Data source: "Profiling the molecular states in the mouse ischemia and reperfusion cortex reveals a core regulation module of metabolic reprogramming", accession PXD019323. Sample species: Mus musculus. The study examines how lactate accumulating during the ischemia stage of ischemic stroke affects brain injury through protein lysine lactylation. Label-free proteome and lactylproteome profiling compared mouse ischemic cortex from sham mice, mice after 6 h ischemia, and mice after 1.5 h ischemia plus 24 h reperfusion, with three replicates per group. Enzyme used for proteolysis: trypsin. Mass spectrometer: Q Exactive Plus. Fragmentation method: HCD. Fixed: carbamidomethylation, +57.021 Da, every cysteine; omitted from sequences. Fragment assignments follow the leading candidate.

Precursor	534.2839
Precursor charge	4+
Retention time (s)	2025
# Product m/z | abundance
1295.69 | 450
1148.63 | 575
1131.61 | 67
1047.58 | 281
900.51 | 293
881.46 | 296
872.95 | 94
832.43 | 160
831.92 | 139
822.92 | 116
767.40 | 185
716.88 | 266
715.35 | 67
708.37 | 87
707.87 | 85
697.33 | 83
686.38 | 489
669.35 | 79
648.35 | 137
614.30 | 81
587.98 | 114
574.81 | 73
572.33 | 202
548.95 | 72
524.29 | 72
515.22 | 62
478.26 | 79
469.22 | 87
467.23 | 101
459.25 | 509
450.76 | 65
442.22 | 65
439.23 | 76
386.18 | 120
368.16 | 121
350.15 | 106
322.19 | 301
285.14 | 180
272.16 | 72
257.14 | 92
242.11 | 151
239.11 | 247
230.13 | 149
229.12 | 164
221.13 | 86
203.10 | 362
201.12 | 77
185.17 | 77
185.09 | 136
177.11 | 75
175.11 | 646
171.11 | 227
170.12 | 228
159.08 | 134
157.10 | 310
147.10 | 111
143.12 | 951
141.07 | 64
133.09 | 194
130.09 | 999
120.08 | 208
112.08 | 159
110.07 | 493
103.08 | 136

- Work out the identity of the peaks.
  [(322.19, "y2 +FR"), (459.25, "y3 +H"), (230.13, "y3(2+)"), (572.33, "y4 +L"), (686.38, "y5 +N"), (900.51, "y6 +K(hib)"), (450.76, "y6(2+)"), (1047.58, "y7 +F"), (524.29, "y7(2+)"), (1148.63, "y8 +T"), (574.81, "y8(2+)"), (1295.69, "y9 +F"), (648.35, "y9(2+)"), (716.88, "y10(2+) +H"), (478.26, "y10(3+)"), (767.40, "y11(2+) +T"), (831.92, "y12(2+) +E"), (881.46, "y13(2+) +V"), (587.98, "y13(3+)"), (203.10, "b2 +TT"), (442.22, "y3-17"), (669.35, "y5-17"), (1131.61, "y8-17"), (707.87, "y10-18(2+)"), (708.37, "y10-17(2+)"), (822.92, "y12-18(2+)"), (872.95, "y13-17(2+)"), (185.09, "b2-18"), (242.11, "b3-18"), (175.11, "a2"), (141.07, "int(TG-18)"), (143.12, "int(GI-28)"), (159.08, "int(TG)"), (171.11, "int(GI)"), (201.12, "int(VE-28)"), (229.12, "int(VE)"), (239.11, "int(TH)"), (257.14, "int(HF-28)"), (272.16, "int(TGI)"), (285.14, "int(HF)"), (350.15, "int(ETH-18)"), (368.16, "int(ETH)"), (386.18, "int(THF)"), (467.23, "int(VETH)"), (110.07, "immonium H"), (120.08, "immonium F"), (832.43, "y12(2+) 13C")]

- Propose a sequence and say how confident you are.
  TTGIVETHFTFK(hib)NLHFR 0.90

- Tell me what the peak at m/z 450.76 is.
  m/z: 450.76 | Ion: y6(2+) | Description: the last 6 residues (KNLHFR), charge 2+

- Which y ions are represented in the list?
  y2, y3, y4, y5, y6, y7, y8, y9, y10, y11, y12 and y13.

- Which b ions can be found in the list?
  b2.